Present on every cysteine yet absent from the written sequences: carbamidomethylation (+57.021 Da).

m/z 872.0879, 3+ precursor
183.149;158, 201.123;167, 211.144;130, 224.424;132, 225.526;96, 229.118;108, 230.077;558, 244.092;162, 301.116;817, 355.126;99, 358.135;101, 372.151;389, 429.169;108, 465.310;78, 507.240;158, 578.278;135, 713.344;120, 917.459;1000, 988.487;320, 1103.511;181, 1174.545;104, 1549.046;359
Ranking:
1. DNAALDLVTVNENAADAPLEASEGSK [high, 90%]
Chemical formula: C108H176N30O45
Calculated mass: 2613.2406 Da
Cleavages seen: 10 of 25
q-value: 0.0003
Protein match: Eukaryotic translation initiation factor 3 subunit D (SMACR_00329, A0A8S9A703)
Protein positions: 312-337
Species: Sordaria macrospora
What each peak is:
  507.24 y5
  578.28 y6
  917.46 y9
  988.49 y10
  1103.51 y11
  1174.55 y12
  230.08 b2
  301.12 b3
  372.15 b4
  713.34 b7
  355.13 b4-NH3
  183.15 internal-PL-CO
  201.12 internal-VT
  211.14 internal-PL
  229.12 internal-LD
  244.09 internal-NE
  358.14 internal-NEN
  429.17 internal-NENA

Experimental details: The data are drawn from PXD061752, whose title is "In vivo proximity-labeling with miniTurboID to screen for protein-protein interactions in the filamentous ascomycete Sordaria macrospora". Species: Sordaria macrospora. The sample: material: mycelium, biotin affinity-enriched proteins; medium: Biomalt maize medium. Proteins were cut into peptides with trypsin. Mass spectrometer: Q Exactive HF. Where isotope peaks gave a fragment's charge, it was converted to its singly charged m/z.